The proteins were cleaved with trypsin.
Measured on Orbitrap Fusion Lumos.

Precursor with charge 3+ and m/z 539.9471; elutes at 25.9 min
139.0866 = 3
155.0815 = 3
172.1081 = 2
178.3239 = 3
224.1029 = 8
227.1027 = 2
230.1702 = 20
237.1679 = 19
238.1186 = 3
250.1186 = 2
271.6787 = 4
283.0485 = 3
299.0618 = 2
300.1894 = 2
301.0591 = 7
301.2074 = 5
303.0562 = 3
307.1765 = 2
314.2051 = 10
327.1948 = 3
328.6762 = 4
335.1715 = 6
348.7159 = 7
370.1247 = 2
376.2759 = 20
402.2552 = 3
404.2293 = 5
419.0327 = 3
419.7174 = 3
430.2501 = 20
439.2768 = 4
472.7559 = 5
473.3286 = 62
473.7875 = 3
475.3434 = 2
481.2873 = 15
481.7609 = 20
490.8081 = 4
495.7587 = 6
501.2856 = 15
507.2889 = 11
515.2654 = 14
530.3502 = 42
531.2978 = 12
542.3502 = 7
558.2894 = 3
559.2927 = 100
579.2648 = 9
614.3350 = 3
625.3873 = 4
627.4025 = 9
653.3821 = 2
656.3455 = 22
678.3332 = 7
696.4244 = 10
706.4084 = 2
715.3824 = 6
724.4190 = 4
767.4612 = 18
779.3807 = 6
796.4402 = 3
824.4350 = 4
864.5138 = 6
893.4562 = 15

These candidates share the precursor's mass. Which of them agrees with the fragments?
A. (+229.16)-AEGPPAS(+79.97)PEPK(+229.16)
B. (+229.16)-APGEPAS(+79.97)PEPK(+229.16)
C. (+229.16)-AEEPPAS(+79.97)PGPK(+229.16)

C, i.e. (+229.16)-AEEPPAS(+79.97)PGPK(+229.16). b and y ions that find a matching peak: 5 for A, 4 for B and 11 for C.

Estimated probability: 0.99
Annotated peaks: 155.0815 is int. PG | 227.1027 is int. EP | 230.1702 is intact tag | 237.1679 is y2++ | 301.2074 is b1+ | 314.2051 is y4++ | 348.7159 is y5-H3PO4++ | 376.2759 is y1+ | 402.2552 is a2+ | 430.2501 is b2+ | 473.3286 is y2+ | 481.2873 is y8-H3PO4++ | 507.2889 is p-H3PO4+++ | 530.3502 is y3+ | 531.2978 is a3+ | 559.2927 is b3+ | 627.4025 is y4+ | 656.3455 is b4+ | 696.4244 is y5-H3PO4+ | 767.4612 is y6-H3PO4+ | 796.4402 is a6+ | 824.4350 is b6+ | 864.5138 is y7-H3PO4+ | 893.4562 is b7-H3PO4+